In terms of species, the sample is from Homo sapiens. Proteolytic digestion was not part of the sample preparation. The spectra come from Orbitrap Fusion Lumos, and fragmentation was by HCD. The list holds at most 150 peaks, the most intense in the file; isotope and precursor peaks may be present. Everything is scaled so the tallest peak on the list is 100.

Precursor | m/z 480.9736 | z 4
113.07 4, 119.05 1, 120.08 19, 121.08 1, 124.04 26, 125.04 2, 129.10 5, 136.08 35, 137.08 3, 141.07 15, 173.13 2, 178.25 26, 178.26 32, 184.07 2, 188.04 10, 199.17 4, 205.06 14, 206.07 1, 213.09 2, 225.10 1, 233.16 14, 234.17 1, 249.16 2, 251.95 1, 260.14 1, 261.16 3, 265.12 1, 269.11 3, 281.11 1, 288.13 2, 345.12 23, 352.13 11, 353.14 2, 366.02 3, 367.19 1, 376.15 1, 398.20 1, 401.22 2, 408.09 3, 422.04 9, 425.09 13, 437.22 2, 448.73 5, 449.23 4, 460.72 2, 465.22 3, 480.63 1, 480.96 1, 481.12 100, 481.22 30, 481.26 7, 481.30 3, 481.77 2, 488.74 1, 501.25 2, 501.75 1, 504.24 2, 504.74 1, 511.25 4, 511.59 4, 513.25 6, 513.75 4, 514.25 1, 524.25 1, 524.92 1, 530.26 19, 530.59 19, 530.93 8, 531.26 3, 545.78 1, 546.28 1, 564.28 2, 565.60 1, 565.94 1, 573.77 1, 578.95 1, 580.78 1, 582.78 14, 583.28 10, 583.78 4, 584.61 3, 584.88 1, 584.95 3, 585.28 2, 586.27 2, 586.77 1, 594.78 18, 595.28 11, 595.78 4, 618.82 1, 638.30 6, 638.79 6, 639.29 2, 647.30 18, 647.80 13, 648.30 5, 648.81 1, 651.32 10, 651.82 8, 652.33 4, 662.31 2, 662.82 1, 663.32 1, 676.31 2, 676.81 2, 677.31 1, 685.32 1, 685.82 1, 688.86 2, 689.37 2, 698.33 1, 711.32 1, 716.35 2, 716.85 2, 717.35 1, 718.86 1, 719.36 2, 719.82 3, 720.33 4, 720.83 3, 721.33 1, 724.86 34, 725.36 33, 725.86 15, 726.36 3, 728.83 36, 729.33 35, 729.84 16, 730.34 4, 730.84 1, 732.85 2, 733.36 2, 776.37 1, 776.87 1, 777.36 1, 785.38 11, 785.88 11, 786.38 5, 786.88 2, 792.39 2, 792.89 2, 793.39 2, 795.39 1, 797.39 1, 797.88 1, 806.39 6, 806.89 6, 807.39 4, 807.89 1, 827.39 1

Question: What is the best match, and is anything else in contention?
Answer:
1. GM[Oxidation]FLYEYARRHPDYS	99%

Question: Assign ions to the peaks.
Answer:
269.11 y2
501.25 y8(2+)
582.78 y9(2+)
647.30 y10(2+)
728.83 y11(2+)
785.38 y12(2+)
205.06 b2
352.13 b3
465.22 b4
513.25 b12(3+)
573.77 y9-18(2+)
638.30 y10-18(2+)
719.82 y11-18(2+)
776.37 y12-18(2+)
141.07 b2-64
288.13 b3-64
401.22 b4-64
564.28 b5-64
437.22 a4
376.15 int PDY
120.08 Imm-F
136.08 Imm-Y
121.08 Imm-F 13C
137.08 Imm-Y 13C
206.07 b2 13C
353.14 b3 13C
501.75 y8(2+) 13C
583.28 y9(2+) 13C
583.78 y9(2+) 13C2
638.79 y10-18(2+) 13C
639.29 y10-18(2+) 13C2
647.80 y10(2+) 13C
648.30 y10(2+) 13C2
648.81 y10(2+) 13C3
720.33 y11-18(2+) 13C
720.83 y11-18(2+) 13C2
721.33 y11-18(2+) 13C3
729.33 y11(2+) 13C
729.84 y11(2+) 13C2
730.34 y11(2+) 13C3
776.87 y12-18(2+) 13C
785.88 y12(2+) 13C
786.38 y12(2+) 13C2
786.88 y12(2+) 13C3

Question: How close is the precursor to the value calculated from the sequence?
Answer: That is an error of +1.5 ppm, since the calculated m/z is 480.9729.

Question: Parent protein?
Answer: Albumin (ALB, P02768), residues 352 to 366.